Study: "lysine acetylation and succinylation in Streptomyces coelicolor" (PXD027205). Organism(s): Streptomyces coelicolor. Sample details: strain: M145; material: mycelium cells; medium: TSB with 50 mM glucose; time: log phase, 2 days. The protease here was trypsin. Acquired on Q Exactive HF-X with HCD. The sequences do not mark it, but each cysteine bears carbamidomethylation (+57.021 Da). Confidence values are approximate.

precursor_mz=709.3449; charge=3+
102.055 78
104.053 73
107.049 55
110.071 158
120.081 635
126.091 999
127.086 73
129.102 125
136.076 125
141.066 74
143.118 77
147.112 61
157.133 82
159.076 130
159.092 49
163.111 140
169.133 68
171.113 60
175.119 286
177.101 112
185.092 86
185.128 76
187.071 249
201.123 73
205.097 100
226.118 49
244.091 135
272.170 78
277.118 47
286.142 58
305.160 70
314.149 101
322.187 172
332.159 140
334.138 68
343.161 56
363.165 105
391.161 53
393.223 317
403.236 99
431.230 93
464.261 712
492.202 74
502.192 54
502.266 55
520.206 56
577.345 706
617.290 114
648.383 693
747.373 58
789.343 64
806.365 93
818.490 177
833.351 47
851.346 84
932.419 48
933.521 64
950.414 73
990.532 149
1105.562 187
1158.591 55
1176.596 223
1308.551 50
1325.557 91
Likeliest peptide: GEGFEPSFVADGDK[Acetyl]ALAAFR
Certainty: 99%
Modified residues: acetylation on K14
Chemical formula: C96H140N24O31
Calculated mass: 2125.0116 Da
Error: +0.6 ppm
Intensity explained: 84%
Protein match: DNA-binding response regulator MtrA (SCO3013, Q9KYW8)
Protein positions: 28-47
Species: Streptomyces coelicolor
Neutral mass: 2125.013 Da
Explained peaks:
- E immonium, 102.055
- F immonium, 120.081
- K(ac)-NH3 immonium, 126.091
- K(ac) immonium, 143.118
- internal AL-CO, 157.133
- a2, 159.076
- internal VA, 171.113
- y1, 175.119
- internal GF-CO, 177.101
- internal PS, 185.092
- internal AL, 185.128
- b2, 187.071
- internal GF, 205.097
- b3, 244.091
- internal FE, 277.118
- internal DK[Acetyl], 286.142
- y2-NH3, 305.160
- internal PSF-H2O, 314.149
- y2, 322.187
- internal PSF, 332.159
- internal EGF, 334.138
- internal GDK[Acetyl], 343.161
- a4, 363.165
- b4, 391.161
- y3, 393.223
- internal LAAF, 403.236
- internal PSFV, 431.230
- y4, 464.261
- b5-H2O, 502.192
- internal PSFVA, 502.266
- b5, 520.206
- y5, 577.345
- internal PSFVAD, 617.290
- y6, 648.383
- y7, 818.490
- b8-H2O, 833.351
- b8, 851.346
- b9-H2O, 932.419
- y8, 933.521
- b9, 950.414
- y9, 990.532
- y10, 1105.562
- y11-H2O, 1158.591
- y11, 1176.596
- b13, 1308.551